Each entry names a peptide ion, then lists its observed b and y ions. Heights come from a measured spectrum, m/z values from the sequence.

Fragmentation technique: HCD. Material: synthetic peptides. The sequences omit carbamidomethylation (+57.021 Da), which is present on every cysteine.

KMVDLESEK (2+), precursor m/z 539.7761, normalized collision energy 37
ion at 147.113, 0.54 <y1>
ion at 260.143, 0.15 <b2>
ion at 276.155, 0.20 <y2>
ion at 359.211, 0.12 <b3>
ion at 363.187, 1.00 <y3>
ion at 492.230, 0.37 <y4>
ion at 587.322, 0.10 <b5>
ion at 605.314, 0.59 <y5>
ion at 716.365, 0.07 <b6>
ion at 720.341, 0.56 <y6>
ion at 803.397, 0.05 <b7>
ion at 819.409, 0.95 <y7>
ion at 932.439, 0.07 <b8>
ion at 950.450, 0.68 <y8>

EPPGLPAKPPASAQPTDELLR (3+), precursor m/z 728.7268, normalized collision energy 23
ion at 227.103, 0.04 <b2>
ion at 422.232, 0.20 <y7^2+>
ion at 486.261, 0.03 <y8^2+>
ion at 494.261, 0.05 <b5>
ion at 607.332, 0.03 <b13^2+>
ion at 662.351, 0.04 <b7>
ion at 671.362, 0.04 <b14^2+>
ion at 697.867, 0.11 <y13^2+>
ion at 746.404, 0.03 <y6>
ion at 761.915, 0.02 <y14^2+>
ion at 843.457, 0.52 <y7>
ion at 845.960, 1.00 <y16^2+>
ion at 931.013, 0.03 <y18^2+>
ion at 971.516, 0.07 <y8>
ion at 979.539, 0.26 <y19^2+>
ion at 1042.553, 0.02 <y9>
ion at 1394.727, 0.02 <y13>

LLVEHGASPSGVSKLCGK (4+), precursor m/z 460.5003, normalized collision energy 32
ion at 147.113, 0.32 <y1>
ion at 204.134, 0.15 <y2>
ion at 227.175, 0.29 <b2>
ion at 303.176, 0.06 <y5^2+>
ion at 325.187, 0.03 <b6^2+>
ion at 346.692, 0.25 <y6^2+>
ion at 364.165, 0.23 <y3>
ion at 396.226, 0.11 <y7^2+>
ion at 424.737, 0.19 <y8^2+>
ion at 462.238, 1.00 <y14^3+>
ion at 468.253, 0.09 <y9^2+>
ion at 477.249, 0.34 <y4>
ion at 505.252, 0.27 <y15^3+>
ion at 516.779, 0.55 <y10^2+>
ion at 524.775, 0.03 <b11^2+>
ion at 538.275, 0.81 <y16^3+>
ion at 560.295, 0.26 <y11^2+>
ion at 575.970, 0.60 <y17^3+>
ion at 592.345, 0.12 <b5>
ion at 595.814, 0.09 <y12^2+>
ion at 605.344, 0.18 <y5>
ion at 617.825, 0.03 <b13^2+>
ion at 624.324, 0.54 <y13^2+>
ion at 692.376, 0.79 <y6>
ion at 692.854, 0.43 <y14^2+>
ion at 757.375, 0.14 <y15^2+>
ion at 791.444, 0.09 <y7>
ion at 807.436, 0.14 <b8>
ion at 848.466, 0.23 <y8>
ion at 935.498, 0.19 <y9>
ion at 1032.551, 0.09 <y10>
ion at 1247.641, 0.03 <y13>

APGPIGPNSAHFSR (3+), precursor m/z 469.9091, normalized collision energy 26
ion at 169.097, 0.17 <b2>
ion at 175.119, 0.03 <y1>
ion at 226.119, 0.06 <b3>
ion at 262.151, 0.06 <y2>
ion at 273.643, 0.12 <y4^2+>
ion at 409.219, 0.14 <y3>
ion at 436.255, 0.03 <b5>
ion at 458.225, 0.28 <y8^2+>
ion at 486.736, 0.81 <y9^2+>
ion at 493.277, 0.03 <b6>
ion at 543.278, 0.25 <y10^2+>
ion at 546.278, 0.22 <y4>
ion at 591.804, 0.42 <y11^2+>
ion at 617.315, 0.06 <y5>
ion at 620.315, 1.00 <y12^2+>
ion at 668.841, 0.12 <y13^2+>
ion at 704.347, 0.09 <y6>
ion at 791.405, 0.01 <b9>
ion at 818.390, 0.04 <y7>
ion at 862.442, 0.03 <b10>
ion at 915.443, 0.12 <y8>
ion at 972.465, 0.19 <y9>
ion at 1085.549, 0.04 <y10>

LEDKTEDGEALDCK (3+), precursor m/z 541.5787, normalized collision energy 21
ion at 147.113, 0.02 <y1>
ion at 243.134, 0.38 <b2>
ion at 268.131, 0.05 <y4^2+>
ion at 303.649, 0.17 <y5^2+>
ion at 307.143, 0.21 <y2>
ion at 358.161, 0.02 <b3>
ion at 358.677, 0.03 <b6^2+>
ion at 368.171, 0.02 <y6^2+>
ion at 396.681, 0.04 <y7^2+>
ion at 416.190, 0.08 <b7^2+>
ion at 422.170, 0.27 <y3>
ion at 444.701, 0.05 <b8^2+>
ion at 454.195, 0.02 <y8^2+>
ion at 509.222, 0.45 <b9^2+>
ion at 535.254, 0.43 <y4>
ion at 544.741, 0.31 <b10^2+>
ion at 601.283, 0.05 <b11^2+>
ion at 606.292, 0.50 <y5>
ion at 633.288, 0.04 <y11^2+>
ion at 658.796, 0.09 <b12^2+>
ion at 690.801, 1.00 <y12^2+>
ion at 716.346, 0.04 <b6>
ion at 735.334, 0.04 <y6>
ion at 755.322, 0.46 <y13^2+>
ion at 792.356, 0.06 <y7>
ion at 831.373, 0.05 <b7>
ion at 888.395, 0.05 <b8>
ion at 907.383, 0.02 <y8>
ion at 1017.437, 0.09 <b9>
ion at 1088.474, 0.06 <b10>

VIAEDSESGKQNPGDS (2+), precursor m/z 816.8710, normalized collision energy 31
ion at 213.160, 0.68 <b2>
ion at 221.077, 0.05 <y2>
ion at 284.197, 0.26 <b3>
ion at 375.151, 1.00 <y4>
ion at 413.239, 0.08 <b4>
ion at 489.194, 0.09 <y5>
ion at 617.253, 0.05 <y6>
ion at 675.276, 0.05 <y13^2+>
ion at 745.348, 0.11 <y7>
ion at 802.369, 0.15 <y8>
ion at 889.401, 0.34 <y9>
ion at 1018.444, 0.10 <y10>
ion at 1105.476, 0.21 <y11>
ion at 1144.548, 0.08 <b11>
ion at 1220.503, 0.17 <y12>
ion at 1258.591, 0.26 <b12>
ion at 1349.545, 0.11 <y13>
ion at 1420.582, 0.26 <y14>

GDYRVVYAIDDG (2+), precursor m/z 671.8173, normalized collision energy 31
ion at 173.056, 0.06 <b2>
ion at 191.066, 0.24 <y2>
ion at 306.093, 0.22 <y3>
ion at 345.682, 0.14 <b6^2+>
ion at 419.177, 0.10 <y4>
ion at 427.214, 0.21 <b7^2+>
ion at 462.732, 0.11 <b8^2+>
ion at 490.214, 0.04 <y5>
ion at 492.220, 0.05 <b4>
ion at 591.289, 0.26 <b5>
ion at 653.278, 0.05 <y6>
ion at 690.357, 0.96 <b6>
ion at 853.420, 0.67 <b7>
ion at 924.457, 1.00 <b8>
ion at 1037.542, 0.32 <b9>
ion at 1152.568, 0.16 <b10>